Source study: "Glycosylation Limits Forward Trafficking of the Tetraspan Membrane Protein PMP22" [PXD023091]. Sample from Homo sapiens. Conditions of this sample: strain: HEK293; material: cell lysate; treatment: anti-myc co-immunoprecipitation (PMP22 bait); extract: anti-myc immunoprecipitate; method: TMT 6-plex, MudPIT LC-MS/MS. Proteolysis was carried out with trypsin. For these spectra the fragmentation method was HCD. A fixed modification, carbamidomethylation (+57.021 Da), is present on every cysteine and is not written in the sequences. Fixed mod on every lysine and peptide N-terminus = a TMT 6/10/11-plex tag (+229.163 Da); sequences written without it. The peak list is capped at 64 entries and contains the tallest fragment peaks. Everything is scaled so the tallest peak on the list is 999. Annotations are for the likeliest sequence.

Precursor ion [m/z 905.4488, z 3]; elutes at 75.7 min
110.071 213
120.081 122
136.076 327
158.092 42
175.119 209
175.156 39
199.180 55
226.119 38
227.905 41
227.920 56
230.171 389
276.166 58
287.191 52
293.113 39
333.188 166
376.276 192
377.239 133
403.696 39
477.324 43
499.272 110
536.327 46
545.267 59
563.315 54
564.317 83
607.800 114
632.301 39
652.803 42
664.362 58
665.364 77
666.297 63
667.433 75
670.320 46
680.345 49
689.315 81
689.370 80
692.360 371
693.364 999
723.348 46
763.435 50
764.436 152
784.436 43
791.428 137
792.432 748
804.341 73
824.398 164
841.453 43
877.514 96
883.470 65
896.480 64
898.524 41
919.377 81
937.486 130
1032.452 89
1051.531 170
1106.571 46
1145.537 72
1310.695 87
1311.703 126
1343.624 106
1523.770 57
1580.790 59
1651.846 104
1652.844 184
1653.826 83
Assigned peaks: {"y1": 175.119, "y2": 276.166, "y3": 333.188, "y5": 545.267, "y6": 632.301, "y7": 689.315, "y8": 804.341, "y9": 919.377, "y10": 1032.452, "y11": 1145.537, "b4": 680.345, "b6": 824.398, "b7": 937.486, "b8": 1051.531, "b10": 1343.624, "y1-NH3": 158.092, "immonium F": 120.081, "immonium Y": 136.076, "whole tag": 230.171}
Sequence: SFSESGINYEIIIIDDGSPDGTR
Match confidence: 0.98
Calculated monoisotopic mass: 2713.3286 Da
Precursor error: -1.5 ppm
Matched intensity: 31%
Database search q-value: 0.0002
Taxon: Homo sapiens
Observed mass: 2713.325 Da